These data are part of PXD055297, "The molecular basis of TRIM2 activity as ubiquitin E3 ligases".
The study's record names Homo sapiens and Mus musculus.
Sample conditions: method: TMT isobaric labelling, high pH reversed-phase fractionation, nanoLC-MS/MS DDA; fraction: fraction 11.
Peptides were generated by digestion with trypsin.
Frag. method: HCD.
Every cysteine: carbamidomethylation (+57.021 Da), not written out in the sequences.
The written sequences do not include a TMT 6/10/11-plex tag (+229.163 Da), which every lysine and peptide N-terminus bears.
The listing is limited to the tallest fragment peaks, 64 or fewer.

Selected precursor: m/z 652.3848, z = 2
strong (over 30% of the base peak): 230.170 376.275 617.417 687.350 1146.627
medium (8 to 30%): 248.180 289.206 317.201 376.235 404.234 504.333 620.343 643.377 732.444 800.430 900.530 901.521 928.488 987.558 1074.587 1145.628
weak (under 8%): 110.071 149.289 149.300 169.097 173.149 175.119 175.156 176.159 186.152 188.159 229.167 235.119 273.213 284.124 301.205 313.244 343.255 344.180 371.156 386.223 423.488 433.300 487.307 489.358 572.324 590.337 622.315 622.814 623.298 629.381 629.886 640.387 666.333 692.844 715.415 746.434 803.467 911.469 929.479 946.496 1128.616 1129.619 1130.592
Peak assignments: 376.275 y(1) +K; 504.333 y(2) +Q; 617.417 y(3) +L; 732.444 y(4) +D; 900.530 y(6) +PA; 987.558 y(7) +S; 317.201 b(1) +S; 404.234 b(2) +S; 572.324 b(4) +PA; 687.350 b(5) +D; 800.430 b(6) +L; 928.488 b(7) +Q; 487.307 y(2)-NH3; 715.415 y(4)-NH3; 386.223 b(2)-H2O; 911.469 b(7)-NH3; 289.206 a(1); 376.235 a(2); 643.377 parent-H2O²⁺; 169.097 int. PA; 284.124 int. PAD; 371.156 int. SPAD; 230.170 tag ion
Match: SSPADLQK
ID confidence: 99%
Formula: C51[13C]8H100N12[15N]2O18
Calculated monoisotopic mass: 1302.7549 Da
Mass error: +0.1 ppm
Intensity explained: 65%
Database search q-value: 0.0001
Source protein: Sentrin-specific protease 7 (Senp7, Q8BUH8)
Organism: Mus musculus